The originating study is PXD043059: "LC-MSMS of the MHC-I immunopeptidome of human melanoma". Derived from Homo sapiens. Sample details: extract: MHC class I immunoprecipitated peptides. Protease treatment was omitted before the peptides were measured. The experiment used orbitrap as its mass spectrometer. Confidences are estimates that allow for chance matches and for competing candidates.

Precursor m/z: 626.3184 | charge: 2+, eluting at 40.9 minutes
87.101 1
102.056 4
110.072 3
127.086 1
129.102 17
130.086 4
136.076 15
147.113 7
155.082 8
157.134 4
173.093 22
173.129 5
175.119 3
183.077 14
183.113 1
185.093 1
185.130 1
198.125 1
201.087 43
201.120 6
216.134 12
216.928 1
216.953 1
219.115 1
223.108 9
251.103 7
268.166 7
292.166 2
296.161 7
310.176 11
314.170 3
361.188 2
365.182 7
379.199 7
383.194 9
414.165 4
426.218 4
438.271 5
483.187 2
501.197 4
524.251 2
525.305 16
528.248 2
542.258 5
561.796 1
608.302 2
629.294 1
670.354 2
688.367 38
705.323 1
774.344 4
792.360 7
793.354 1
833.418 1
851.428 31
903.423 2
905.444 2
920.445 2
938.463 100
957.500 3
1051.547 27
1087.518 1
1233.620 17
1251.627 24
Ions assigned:
| m/z | ion |
|---|---|
| 938.463 | y7 |
| 201.087 | b2 |
| 688.367 | y5 |
| 851.428 | y6 |
| 1051.547 | y8 |
| 1251.627 | p |
| 173.093 | a2 |
| 129.102 | y1-H2O |
| 525.305 | y4 |
| 136.076 | imm. Y |
| 183.077 | b2-H2O |
| 216.134 | internal SK |
| 310.176 | y2 |
| 383.194 | b4-H2O |
| 223.108 | internal SY-CO |
| 251.103 | internal SY |
| 379.199 | internal YSK |
| 296.161 | b3-H2O |
| 147.113 | y1 |
| 438.271 | y3 |
| 542.258 | internal YYSK |
| 414.165 | internal SYY |
| 157.134 | internal AI-CO |
| 426.218 | y6²⁺ |
| 102.056 | a1 |
| 130.086 | y1-NH3 |
| 501.197 | internal SYYS |
| 314.170 | b3 |
| 670.354 | y5-H2O |
| 292.166 | y2-H2O |
| 920.445 | y7-H2O |
| 361.188 | internal YSK-H2O |
| 1087.518 | b9-H2O |
| 185.130 | internal AI |
| 561.796 | y9²⁺ |
| 833.418 | y6-H2O |
| 198.125 | internal SK-H2O |
Likeliest peptide: EAISYYSKYK
P(correct): 99%
PTMs: none; Elemental formula: C59H86N12O18; Calculated monoisotopic mass: 1250.6183 Da; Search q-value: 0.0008; Species: Homo sapiens; Neutral mass: 1250.622 Da